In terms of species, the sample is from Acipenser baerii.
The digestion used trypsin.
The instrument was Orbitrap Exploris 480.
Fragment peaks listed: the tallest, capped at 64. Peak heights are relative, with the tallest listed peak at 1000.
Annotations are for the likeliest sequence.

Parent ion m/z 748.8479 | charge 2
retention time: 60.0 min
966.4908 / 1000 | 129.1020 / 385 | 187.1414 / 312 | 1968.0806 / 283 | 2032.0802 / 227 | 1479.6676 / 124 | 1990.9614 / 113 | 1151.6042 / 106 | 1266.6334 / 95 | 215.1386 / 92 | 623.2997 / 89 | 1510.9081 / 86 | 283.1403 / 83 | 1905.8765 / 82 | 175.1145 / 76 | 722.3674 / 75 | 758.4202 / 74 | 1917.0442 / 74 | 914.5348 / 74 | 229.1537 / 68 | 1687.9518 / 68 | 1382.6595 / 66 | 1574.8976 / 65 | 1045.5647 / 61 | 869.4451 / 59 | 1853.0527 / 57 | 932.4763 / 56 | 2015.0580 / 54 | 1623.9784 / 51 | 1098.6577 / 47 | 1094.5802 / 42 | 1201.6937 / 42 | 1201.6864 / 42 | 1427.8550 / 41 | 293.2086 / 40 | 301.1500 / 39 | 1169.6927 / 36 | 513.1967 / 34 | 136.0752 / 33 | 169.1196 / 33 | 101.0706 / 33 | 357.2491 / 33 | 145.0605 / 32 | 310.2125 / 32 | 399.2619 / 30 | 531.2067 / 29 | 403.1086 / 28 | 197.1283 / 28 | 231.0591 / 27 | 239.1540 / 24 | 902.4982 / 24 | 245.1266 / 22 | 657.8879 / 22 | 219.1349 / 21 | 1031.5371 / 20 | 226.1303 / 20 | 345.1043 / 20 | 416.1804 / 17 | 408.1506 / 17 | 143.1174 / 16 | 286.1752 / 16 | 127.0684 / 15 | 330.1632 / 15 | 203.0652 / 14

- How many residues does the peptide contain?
  It has 13 residues.

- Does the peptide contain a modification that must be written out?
  Yes, specifically deamidation on N3 and methylthio (MMTS) blocking on C11.

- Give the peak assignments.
  y5 (623.2997), y6 +V (722.3674), y7 +F (869.4451), y8 +P (966.4908), y9 +K (1094.5802), y10 +G (1151.6042), y11 +N(deam) (1266.6334), b2 +DD (231.0591), b4 +N(deam)G (403.1086), b5 +K (531.2067), b5-H2O (513.1967), a2 (203.0652), N(deam)GK internal (301.1500), DN(deam)GK internal (416.1804)

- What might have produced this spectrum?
  1) DDN(deam)GKPFVLSC(mmts)VR (almost certain, 98%)

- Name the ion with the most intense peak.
  Ion y8 is the peak at m/z 966.4908: the last 8 residues (PFVLSCVR), charge 1+.

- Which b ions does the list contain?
  b2, b4 and b5.

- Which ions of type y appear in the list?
  y5, y6, y7, y8, y9, y10 and y11.

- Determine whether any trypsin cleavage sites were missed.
  There are none.